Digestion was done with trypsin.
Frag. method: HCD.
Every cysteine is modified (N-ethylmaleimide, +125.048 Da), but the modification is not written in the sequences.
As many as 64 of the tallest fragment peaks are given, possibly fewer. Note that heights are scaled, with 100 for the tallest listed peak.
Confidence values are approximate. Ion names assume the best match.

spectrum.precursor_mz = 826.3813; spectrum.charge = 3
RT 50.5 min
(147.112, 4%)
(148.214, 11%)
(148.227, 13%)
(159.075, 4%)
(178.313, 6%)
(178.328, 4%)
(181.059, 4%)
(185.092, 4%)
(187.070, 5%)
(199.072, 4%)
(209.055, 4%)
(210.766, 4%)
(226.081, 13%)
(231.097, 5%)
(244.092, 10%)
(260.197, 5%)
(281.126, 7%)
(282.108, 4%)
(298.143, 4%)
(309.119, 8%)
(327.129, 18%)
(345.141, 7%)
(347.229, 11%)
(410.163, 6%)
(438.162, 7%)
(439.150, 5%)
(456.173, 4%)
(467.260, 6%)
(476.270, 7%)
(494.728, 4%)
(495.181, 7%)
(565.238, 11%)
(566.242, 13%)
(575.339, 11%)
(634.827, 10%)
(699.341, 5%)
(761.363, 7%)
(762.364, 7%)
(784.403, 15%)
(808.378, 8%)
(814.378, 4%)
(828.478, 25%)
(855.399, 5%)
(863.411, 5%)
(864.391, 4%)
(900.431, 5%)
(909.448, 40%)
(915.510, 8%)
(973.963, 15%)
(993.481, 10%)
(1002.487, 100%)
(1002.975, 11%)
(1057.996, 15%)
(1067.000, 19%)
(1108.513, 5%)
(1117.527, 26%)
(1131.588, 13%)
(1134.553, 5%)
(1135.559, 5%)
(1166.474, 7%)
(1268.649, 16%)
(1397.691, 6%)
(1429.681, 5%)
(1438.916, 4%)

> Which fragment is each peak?
147.112 (y1 +K), 260.197 (y2 +L), 347.229 (y3 +S), 476.270 (y4 +E), 575.339 (y5 +V), 828.478 (y8 +PGV), 915.510 (y9 +S), 1131.588 (y11 +Q(deam)S), 1268.649 (y12 +H), 634.827 (y12++), 1397.691 (y13 +E), 699.341 (y13++), 784.403 (y15++ +GL), 909.448 (y17++ +YS), 973.963 (y18++ +E), 1002.487 (y19++ +G), 1067.000 (y20++ +E), 1117.527 (y21++ +T), 244.092 (b2 +EN), 345.141 (b3 +T), 900.431 (y17-H2O++), 993.481 (y19-H2O++), 1057.996 (y20-H2O++), 1108.513 (y21-H2O++), 226.081 (b2-H2O), 327.129 (b3-H2O), 456.173 (b4-H2O), 159.075 (int EG-CO), 185.092 (int SP), 187.070 (int EG), 231.097 (int TE)

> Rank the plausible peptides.
ENTEGEYSGLEHQ(deam)SSPGVVESLK (prob. 0.98)

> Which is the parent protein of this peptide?
Isocitrate dehydrogenase [NAD] subunit 1, mitochondrial (Rt10032_c07g3058, A0A511KF91, Rhodotorula toruloides), residues 155 to 177; the same sequence is also encoded elsewhere (other genes: 3).

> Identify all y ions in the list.
y1, y2, y3, y4, y5, y8, y9, y11, y12, y13, y15, y17, y18, y19, y20 and y21.